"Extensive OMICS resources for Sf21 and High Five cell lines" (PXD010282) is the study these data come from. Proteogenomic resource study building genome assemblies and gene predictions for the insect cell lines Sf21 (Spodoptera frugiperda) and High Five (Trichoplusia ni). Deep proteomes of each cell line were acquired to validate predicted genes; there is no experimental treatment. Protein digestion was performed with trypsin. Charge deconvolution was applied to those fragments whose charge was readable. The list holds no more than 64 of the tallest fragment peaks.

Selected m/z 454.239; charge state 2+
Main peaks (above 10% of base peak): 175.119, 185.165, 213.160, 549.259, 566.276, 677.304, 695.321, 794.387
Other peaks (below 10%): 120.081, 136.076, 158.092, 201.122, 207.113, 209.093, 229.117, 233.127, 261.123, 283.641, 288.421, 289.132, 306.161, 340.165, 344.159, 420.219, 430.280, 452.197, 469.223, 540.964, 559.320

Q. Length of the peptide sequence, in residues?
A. It contains 7 residues.

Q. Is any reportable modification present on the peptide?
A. No modifications to list.

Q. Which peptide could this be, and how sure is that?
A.
1) IVEPYMR (99%)

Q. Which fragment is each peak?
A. immonium Y at 136.076; y1-NH3 at 158.092; y1 at 175.119; a2 at 185.165; internal-VE-CO at 201.122; b2 at 213.160; internal-VE at 229.117; internal-PY-CO at 233.127; internal-PY at 261.123; y4²⁺ at 283.641; y2-NH3 at 289.132; y2 at 306.161; y3-NH3 at 452.197; y3 at 469.223; y4 at 566.276; y5-H2O at 677.304; y5 at 695.321; y6 at 794.387